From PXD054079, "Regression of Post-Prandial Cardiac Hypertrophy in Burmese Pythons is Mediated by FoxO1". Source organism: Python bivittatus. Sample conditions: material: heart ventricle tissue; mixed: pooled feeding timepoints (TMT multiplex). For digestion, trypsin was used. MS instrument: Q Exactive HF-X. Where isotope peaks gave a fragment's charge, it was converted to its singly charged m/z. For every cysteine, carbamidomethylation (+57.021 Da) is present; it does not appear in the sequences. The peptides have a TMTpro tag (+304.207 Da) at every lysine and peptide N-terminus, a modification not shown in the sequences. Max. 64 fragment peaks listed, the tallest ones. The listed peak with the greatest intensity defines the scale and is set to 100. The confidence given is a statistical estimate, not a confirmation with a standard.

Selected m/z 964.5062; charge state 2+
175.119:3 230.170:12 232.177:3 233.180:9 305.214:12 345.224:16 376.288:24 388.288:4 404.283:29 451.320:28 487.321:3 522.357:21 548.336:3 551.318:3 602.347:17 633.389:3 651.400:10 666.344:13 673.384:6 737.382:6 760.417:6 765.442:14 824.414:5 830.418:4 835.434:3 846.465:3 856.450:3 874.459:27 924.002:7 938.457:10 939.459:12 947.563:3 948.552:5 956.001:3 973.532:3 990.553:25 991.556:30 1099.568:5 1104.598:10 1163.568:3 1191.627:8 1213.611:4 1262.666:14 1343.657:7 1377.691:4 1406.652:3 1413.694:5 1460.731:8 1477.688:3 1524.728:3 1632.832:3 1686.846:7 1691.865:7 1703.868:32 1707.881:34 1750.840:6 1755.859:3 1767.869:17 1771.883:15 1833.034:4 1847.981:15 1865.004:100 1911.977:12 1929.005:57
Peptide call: VM[Oxidation]DASNPQNEAK (0.99)
Formula: C68[13C]14H136N18[15N]4O28S
Bonds covered: 10 of 11
Protein: Coronin (CORO1C, A0A9F2WEE3)
Residues: 870-881
Stretches of unproven order: P7-Q8
Explained peaks: 305.214 -> whole tag; 376.288 -> a1+; 404.283 -> b1+; 451.320 -> y1+; 487.321 -> b2-CH4SO+; 522.357 -> y2+; 551.318 -> b2+; 602.347 -> b3-CH4SO+; 633.389 -> y3-H2O+; 651.400 -> y3+; 666.344 -> b3+; 673.384 -> b4-CH4SO+; 737.382 -> b4+; 760.417 -> b5-CH4SO+; 765.442 -> y4+; 824.414 -> b5+; 874.459 -> b6-CH4SO+; 938.457 -> b6+; 973.532 -> y6-NH3+; 990.553 -> y6+; 991.556 -> y6+ isotope; 1099.568 -> b8-CH4SO+; 1104.598 -> y7+; 1163.568 -> b8+; 1191.627 -> y8+; 1213.611 -> b9-CH4SO+; 1262.666 -> y9+; 1377.691 -> y10+; 1406.652 -> b10+; 1413.694 -> b11-CH4SO+; 1460.731 -> y11-CH4SO+; 1477.688 -> b11+; 1524.728 -> y11+